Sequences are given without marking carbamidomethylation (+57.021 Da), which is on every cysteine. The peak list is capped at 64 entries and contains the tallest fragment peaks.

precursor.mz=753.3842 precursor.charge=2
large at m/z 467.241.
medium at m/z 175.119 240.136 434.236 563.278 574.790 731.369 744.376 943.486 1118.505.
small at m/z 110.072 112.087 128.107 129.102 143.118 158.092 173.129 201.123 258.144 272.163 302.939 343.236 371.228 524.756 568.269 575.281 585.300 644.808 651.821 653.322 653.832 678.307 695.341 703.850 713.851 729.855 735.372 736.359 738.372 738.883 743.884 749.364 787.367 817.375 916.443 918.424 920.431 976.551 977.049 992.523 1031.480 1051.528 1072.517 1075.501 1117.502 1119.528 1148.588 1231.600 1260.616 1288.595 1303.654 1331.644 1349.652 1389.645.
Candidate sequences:
1. VTGISDVRDETSAR (very strong)
Modifications: none
Formula: C60H104N20O25
Theoretical neutral mass: 1504.7481 Da
Explained intensity: 72%
Cleavages seen: 11 of 13
Taxon: Frankia alni
Measured neutral mass: 1504.754 Da
Stretches of unproven order: V7-R8, T11-S12
Fragment annotation:
m/z 112.087: R-NH3 immonium
m/z 158.092: y1-NH3
m/z 173.129: a2
m/z 175.119: y1
m/z 201.123: b2
m/z 240.136: b3-H2O
m/z 258.144: b3
m/z 272.163: TGI internal
m/z 343.236: a4
m/z 371.228: b4
m/z 434.236: y4
m/z 467.241: y8(2+)
m/z 524.756: y9(2+)
m/z 563.278: y5
m/z 568.269: y10(2+)
m/z 644.808: y12-NH3(2+)
m/z 653.322: y12(2+)
m/z 678.307: y6
m/z 695.341: y13-NH3(2+)
m/z 703.850: y13(2+)
m/z 744.376: parent-H2O(2+)
m/z 817.375: y7-NH3
m/z 916.443: y8-NH3
m/z 943.486: b9
m/z 1031.480: y9-NH3
m/z 1072.517: b10
m/z 1118.505: y10-NH3
m/z 1231.600: y11-NH3
m/z 1260.616: b12
m/z 1303.654: a13
m/z 1331.644: b13
m/z 1389.645: y13-NH3

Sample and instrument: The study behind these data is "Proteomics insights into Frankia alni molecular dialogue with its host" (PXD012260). Species: Frankia alni ACN14a. The sample: strain: ACN14a. The digest was prepared with trypsin. The instrument in this experiment was Q Exactive.